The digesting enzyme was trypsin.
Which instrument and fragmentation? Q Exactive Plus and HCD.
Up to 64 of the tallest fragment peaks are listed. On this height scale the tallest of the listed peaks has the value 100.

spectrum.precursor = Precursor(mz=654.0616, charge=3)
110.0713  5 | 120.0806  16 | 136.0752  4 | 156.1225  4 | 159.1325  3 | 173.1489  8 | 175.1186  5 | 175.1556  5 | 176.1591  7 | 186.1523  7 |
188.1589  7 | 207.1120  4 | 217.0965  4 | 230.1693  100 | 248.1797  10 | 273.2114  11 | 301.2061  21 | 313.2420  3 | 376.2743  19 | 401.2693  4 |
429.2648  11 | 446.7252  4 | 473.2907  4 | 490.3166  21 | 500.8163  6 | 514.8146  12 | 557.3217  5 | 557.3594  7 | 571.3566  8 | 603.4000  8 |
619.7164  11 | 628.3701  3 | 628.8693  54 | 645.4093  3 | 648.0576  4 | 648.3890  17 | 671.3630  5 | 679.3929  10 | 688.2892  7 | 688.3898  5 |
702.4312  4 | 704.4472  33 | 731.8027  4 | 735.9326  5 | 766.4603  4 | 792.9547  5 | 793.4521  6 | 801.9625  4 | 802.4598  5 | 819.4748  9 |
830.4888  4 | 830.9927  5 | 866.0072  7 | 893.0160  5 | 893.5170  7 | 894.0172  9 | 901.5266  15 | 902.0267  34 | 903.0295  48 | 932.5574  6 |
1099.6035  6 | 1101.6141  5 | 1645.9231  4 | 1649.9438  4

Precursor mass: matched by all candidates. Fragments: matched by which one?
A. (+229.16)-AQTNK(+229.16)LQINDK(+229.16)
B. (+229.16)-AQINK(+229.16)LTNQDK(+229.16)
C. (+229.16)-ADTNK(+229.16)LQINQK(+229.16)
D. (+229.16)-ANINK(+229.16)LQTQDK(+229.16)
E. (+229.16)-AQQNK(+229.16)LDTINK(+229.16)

E
Number of matched b and y ions: 6 for A, 6 for B, 4 for C, 4 for D and 20 for E.

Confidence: confident, 99%
Labelled peaks:
* 230.17 = tag ion
* 273.21 = a1
* 301.21 = b1
* 376.27 = y1
* 401.27 = a2
* 429.26 = b2
* 473.29 = y2-NH3
* 490.32 = y2
* 514.81 = b5++
* 557.32 = b3
* 571.36 = b6++
* 603.40 = y3
* 628.87 = b7++
* 645.41 = y7++
* 648.06 = precursor-H2O+++
* 648.39 = precursor-NH3+++
* 671.36 = b4
* 679.39 = b8++
* 702.43 = y8++
* 704.45 = y4
* 735.93 = b9++
* 766.46 = y9++
* 792.95 = b10++
* 793.45 = b10++ 13C
* 819.47 = y5
* 830.49 = y10++
* 830.99 = y10++ 13C
* 932.56 = y6